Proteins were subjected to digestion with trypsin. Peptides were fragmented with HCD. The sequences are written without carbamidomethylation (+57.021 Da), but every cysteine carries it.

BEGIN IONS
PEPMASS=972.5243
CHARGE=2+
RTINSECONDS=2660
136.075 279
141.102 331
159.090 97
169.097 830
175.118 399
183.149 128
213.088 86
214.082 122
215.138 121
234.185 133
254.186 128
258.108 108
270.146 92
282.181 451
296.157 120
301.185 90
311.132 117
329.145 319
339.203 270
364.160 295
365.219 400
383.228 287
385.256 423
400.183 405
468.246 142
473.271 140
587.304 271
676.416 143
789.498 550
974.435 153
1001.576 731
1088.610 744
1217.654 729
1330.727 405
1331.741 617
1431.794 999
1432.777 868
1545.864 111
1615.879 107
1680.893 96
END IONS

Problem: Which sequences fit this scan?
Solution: (carb)-STPAITLESPDIKYPLR 99%

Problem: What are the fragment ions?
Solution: 1431.794 y12, 169.097 internal-PA, 1088.610 y9, 1001.576 y8, 1217.654 y10, 1331.741 y11 isotope, 789.498 y6, 282.181 internal-PAI, 385.256 y3, 400.183 b4, 1330.727 y11, 175.118 y1, 141.102 internal-PA-CO, 329.145 b3, 383.228 internal-TPAI, 136.075 immonium Y, 676.416 y5, 214.082 b2-H2O, 215.138 internal-IT, 311.132 b3-H2O, 270.146 internal-TPA, 213.088 internal-PD

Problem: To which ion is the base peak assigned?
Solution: Assignment for m/z 1431.794: y12, i.e. the last 12 residues (TLESPDIKYPLR), charge 1+.

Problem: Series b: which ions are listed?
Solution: b3 and b4.

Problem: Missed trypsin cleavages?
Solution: 1 missed: after K13.

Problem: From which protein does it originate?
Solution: NADH-cytochrome b5 reductase 3 (CYB5R3, P00387), residues 30 to 46.